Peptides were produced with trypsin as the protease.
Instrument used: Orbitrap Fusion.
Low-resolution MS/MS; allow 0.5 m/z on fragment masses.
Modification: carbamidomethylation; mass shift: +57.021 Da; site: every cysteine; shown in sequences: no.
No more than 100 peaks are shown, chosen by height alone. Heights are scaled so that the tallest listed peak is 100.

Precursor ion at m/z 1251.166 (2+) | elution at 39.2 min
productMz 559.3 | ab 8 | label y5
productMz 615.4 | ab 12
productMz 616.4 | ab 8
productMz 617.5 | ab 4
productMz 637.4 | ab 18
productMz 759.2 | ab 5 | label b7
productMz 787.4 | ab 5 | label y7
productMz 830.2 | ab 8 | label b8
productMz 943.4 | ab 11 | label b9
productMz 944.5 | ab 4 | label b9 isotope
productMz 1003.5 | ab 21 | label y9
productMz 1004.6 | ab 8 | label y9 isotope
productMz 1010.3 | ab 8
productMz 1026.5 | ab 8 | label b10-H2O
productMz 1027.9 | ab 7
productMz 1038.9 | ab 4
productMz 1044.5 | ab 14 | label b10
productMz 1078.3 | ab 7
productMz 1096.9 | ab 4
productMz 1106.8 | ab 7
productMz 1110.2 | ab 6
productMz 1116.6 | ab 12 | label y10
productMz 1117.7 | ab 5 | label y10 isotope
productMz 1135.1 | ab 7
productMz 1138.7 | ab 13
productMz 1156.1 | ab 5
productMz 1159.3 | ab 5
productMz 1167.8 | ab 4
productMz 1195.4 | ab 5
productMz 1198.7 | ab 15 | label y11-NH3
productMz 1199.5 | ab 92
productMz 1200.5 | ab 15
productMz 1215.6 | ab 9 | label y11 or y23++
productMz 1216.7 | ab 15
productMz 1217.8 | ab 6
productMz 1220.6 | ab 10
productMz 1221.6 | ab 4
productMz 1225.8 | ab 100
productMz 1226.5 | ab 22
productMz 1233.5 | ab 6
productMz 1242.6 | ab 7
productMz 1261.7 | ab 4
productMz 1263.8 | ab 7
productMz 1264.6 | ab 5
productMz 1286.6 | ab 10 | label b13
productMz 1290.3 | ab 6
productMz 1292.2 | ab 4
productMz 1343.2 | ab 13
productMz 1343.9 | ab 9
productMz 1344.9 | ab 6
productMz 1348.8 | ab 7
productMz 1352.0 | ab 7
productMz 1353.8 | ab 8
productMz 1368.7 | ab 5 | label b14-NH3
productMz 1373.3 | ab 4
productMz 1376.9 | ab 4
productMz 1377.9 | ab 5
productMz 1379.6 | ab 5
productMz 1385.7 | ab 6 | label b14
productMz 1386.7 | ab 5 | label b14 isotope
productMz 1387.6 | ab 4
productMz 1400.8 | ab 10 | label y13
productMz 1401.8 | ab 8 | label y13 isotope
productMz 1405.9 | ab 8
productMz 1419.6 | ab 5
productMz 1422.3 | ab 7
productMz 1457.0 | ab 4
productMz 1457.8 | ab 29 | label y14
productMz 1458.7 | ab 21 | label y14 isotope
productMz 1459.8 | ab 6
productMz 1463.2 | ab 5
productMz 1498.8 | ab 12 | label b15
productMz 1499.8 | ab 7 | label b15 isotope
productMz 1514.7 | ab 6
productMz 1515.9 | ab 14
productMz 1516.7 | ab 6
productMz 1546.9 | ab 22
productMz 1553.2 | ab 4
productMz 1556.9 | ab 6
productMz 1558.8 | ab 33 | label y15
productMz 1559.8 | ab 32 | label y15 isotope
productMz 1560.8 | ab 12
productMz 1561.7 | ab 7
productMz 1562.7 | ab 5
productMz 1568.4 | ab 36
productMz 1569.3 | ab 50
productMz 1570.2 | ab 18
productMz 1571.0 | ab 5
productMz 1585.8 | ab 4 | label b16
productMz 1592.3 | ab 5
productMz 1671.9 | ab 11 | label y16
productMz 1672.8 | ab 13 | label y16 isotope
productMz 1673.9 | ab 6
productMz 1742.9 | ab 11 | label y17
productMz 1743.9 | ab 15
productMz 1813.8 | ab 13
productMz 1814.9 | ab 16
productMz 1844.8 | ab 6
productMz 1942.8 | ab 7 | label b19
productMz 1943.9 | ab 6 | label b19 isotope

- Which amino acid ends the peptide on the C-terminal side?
  K = lysine.

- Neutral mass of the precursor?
  Neutral mass: 2500.317 Da; formula: (m/z − 1.00728) × 2.

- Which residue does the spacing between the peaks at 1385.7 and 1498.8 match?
  Spacing 113.1 -> leucine or isoleucine (L/I), residue mass 113.1.

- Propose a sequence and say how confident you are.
  1. AM[Oxidation]LQDIAALTGGQVISEEVGLELK | 99%

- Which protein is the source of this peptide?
  Chaperonin GroEL (groEL, A0AAC9W3R0), residues 285 to 308; it is shared, with other genes numbering 2.

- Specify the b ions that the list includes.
  b7, b8, b9, b10, b13, b14, b15, b16 and b19.

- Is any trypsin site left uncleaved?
  Missed sites: 0.